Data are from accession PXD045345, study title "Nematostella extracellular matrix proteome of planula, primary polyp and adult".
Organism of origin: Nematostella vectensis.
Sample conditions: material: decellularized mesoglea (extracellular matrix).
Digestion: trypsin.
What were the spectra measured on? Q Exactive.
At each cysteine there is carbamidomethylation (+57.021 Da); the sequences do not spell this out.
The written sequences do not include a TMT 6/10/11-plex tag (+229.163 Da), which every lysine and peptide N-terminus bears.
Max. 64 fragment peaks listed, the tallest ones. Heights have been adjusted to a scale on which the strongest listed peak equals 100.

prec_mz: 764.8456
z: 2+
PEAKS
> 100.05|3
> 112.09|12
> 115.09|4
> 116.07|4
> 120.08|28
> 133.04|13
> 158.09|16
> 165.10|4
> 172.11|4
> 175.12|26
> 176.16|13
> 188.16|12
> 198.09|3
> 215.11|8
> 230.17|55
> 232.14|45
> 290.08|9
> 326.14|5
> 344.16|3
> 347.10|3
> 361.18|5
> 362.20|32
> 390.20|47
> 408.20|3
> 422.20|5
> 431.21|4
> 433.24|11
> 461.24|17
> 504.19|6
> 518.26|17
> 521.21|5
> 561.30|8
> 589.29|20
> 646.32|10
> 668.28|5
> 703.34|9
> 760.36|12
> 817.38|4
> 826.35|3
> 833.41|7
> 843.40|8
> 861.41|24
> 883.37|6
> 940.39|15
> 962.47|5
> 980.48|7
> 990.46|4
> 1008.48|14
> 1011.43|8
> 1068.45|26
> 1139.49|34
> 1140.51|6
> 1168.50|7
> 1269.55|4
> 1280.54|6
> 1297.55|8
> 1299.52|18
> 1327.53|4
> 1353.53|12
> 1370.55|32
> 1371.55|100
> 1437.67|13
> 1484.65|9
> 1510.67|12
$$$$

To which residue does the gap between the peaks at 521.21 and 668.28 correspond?
The gap amounts to 147.07; the matching residue is phenylalanine (F) at residue mass 147.07.

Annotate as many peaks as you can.
y1 +R	175.12
y2 +G	232.14
y3 +E	361.18
y4 +C	521.21
y5 +F	668.28
y7 +GT	826.35
y8 +G	883.37
y9 +G	940.39
y10 +A	1011.43
y11 +G	1068.45
y12 +A	1139.49
b1 +C	390.20
b2 +A	461.24
b3 +G	518.26
b4 +A	589.29
b5 +G	646.32
b6 +G	703.34
b7 +G	760.36
b8 +T	861.41
b9 +F	1008.48
b10 +C	1168.50
b11 +E	1297.55
y1-NH3	158.09
y2-NH3	215.11
y3-NH3	344.16
y4-NH3	504.19
b8-H2O	843.40
b9-H2O	990.46
a1	362.20
a2	433.24
a4	561.30
a8	833.41
a9	980.48
a10	1140.51
a11	1269.55
internal CE	290.08
internal CEG	347.10
imm R-NH3	112.09
imm F	120.08
imm C(cam)	133.04
whole tag	230.17

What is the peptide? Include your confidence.
1. CAGAGGGTFCEGR | 0.99

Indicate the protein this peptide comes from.
Chitin-binding type-2 domain-containing protein (NEMVEDRAFT_v1g180912, A7RQV4), residues 445 to 457.

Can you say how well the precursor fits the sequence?
The deviation from the calculated m/z of 764.8453 is +0.3 ppm.